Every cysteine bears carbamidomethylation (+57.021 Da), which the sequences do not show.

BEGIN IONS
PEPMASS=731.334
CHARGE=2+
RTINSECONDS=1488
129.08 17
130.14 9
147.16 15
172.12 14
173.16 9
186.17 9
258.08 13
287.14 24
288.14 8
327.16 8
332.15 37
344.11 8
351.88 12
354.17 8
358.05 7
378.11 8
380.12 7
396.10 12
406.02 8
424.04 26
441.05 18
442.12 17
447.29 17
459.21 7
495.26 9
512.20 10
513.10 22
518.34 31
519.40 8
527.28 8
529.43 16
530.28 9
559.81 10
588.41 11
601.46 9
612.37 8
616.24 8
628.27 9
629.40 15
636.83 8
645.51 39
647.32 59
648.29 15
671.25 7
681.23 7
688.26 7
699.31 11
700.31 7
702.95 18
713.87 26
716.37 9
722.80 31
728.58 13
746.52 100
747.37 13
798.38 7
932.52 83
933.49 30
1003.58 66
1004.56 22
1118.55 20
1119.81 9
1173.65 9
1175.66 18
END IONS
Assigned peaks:
y7+	746.52
y8+	932.52
y9+	1003.58
y6+	647.32
y12++	645.51
y3+	332.15
y5+	518.34
p-H2O++	722.80
y8+ 13C	933.49
b3+	287.14
b6-NH3+	513.10
y9+ 13C	1004.56
y10+	1118.55
y13++	702.95
y11+	1175.66
y1-H2O+	129.08
y4+	447.29
y1+	147.16
y6+ 13C	648.29
y6-H2O+	629.40
y7+ 13C	747.37
y11++	588.41
b7-NH3+	699.31
b6-H2O+	512.20
y10++	559.81
b7+	716.37
b4+	344.11
b4-NH3+	327.16
y5+ 13C	519.40
b5+	459.21
a7+	688.26
b8-NH3+	798.38
Putative IDs:
#1 GDNGDAWVEADGKK	99%
Mods: none | Formula: C61H92N18O24 | Explained intensity: 69% | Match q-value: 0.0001 | From protein: Chaperone protein DnaK (dnaK, A9W6R7) | Protein positions: 96-109 | Species: Methylorubrum extorquens | Measured neutral mass: 1460.653 Da | Residues whose order the peaks leave open: G12-K13

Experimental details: Origin (species): Methylorubrum extorquens PA1. Digestion was done with trypsin. These are HCD spectra acquired on Orbitrap Fusion. Fragment m/z values are accurate only to about 0.5.